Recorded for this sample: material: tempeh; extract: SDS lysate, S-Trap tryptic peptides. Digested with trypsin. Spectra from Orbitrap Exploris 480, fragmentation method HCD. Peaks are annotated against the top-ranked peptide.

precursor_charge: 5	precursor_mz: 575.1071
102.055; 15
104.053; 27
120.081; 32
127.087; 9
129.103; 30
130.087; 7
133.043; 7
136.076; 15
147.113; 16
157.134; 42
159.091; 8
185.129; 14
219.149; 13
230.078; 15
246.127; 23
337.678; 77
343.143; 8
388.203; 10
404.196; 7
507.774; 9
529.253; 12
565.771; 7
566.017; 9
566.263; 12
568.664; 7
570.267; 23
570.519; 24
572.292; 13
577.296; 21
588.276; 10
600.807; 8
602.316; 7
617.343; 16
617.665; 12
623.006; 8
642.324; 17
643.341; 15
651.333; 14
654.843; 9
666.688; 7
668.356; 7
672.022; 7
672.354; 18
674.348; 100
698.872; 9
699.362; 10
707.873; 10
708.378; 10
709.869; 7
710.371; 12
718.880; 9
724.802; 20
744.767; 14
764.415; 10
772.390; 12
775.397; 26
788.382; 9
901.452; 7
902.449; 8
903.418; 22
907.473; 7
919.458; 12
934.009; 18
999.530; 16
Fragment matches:
- y1, 147.11
- y6, 577.30
- y7, 674.35
- y7^2, 337.68
- y8, 775.40
- y8^2, 388.20
- b2, 185.13
- b8, 901.45
- b9^2, 507.77
- b10^2, 572.29
- b11^2, 600.81
- b12^2, 651.33
- b13^2, 707.87
- b14^2, 764.42
- b17^2, 934.01
- b17^3, 623.01
- b18^2, 999.53
- b18^3, 666.69
- y1-H2O, 129.10
- y1-NH3, 130.09
- b12-H2O^2, 642.32
- b13-H2O^2, 698.87
- b13-NH3^2, 699.36
- a2, 157.13
- int. PNM, 343.14
- E immonium, 102.06
- M immonium, 104.05
- b13^2 iso1, 708.38
- b8 iso1, 902.45
Peptide candidates:
* ALN(+0.98)DHHVLLEGTLLKPNMVTPGSQSAK	0.90
Modified residues: deamidation on N3
Formula: C125H207N35O40S
Calculated mass: 2870.4960 Da
Error: +1.1 ppm
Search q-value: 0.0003
Precursor neutral mass: 2870.499 Da
Order not fixed by the main ion series: A1-L2, N3-L8, K15-N17, G22-A26